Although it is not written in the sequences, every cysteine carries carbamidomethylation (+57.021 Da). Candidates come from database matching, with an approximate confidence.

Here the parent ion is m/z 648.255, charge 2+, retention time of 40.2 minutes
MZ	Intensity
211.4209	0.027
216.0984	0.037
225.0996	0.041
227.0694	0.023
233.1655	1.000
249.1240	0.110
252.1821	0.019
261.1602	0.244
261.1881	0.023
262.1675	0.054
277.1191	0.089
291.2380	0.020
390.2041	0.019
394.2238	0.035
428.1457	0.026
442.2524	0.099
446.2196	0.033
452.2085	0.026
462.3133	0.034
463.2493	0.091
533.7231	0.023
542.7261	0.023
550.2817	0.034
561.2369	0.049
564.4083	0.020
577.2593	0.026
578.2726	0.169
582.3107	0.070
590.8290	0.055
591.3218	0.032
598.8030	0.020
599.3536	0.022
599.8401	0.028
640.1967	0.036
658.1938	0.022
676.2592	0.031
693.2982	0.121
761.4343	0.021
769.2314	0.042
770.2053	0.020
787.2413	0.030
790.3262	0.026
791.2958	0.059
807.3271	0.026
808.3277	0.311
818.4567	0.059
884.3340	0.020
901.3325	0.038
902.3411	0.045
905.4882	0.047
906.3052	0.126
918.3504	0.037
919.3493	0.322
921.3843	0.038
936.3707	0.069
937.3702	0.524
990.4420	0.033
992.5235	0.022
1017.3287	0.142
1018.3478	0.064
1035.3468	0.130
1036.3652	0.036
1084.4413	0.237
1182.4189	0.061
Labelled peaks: 233.1655 [a2], 249.1240 [internal FE-CO], 261.1602 [b2], 262.1675 [y2-H2O], 277.1191 [internal FE], 390.2041 [b3], 394.2238 [y3], 463.2493 [y4-H3PO4], 542.7261 [y9-H3PO4++], 578.2726 [y5-H3PO4], 693.2982 [y6-H3PO4], 808.3277 [y7-H3PO4], 906.3052 [y7], 918.3504 [b8-H3PO4], 937.3702 [y8-H3PO4], 1017.3287 [y8-H2O], 1035.3468 [y8], 1084.4413 [y9-H3PO4], 1182.4189 [y9]
Top hit: LFEDDDS[+79.9663]NEK[+4.0251]
Estimated confidence: 0.99
PTMs: phosphorylation on S7 and a SILAC label on K10 | Chemical formula: C50H71[2H]4N12O26P | Calculated monoisotopic mass: 1294.4904 Da | Cleavages seen: 4 of 9 | Species: Homo sapiens | Precursor neutral mass: 1294.495 Da | Order not fixed by the main ion series: D4-S7, N8-K10

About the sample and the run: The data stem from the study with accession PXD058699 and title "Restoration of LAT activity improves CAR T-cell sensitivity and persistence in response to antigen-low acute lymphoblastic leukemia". The sample was sourced from Homo sapiens. Proteins were digested with trypsin. MS2 spectra: HCD, acquired on Q Exactive HF-X.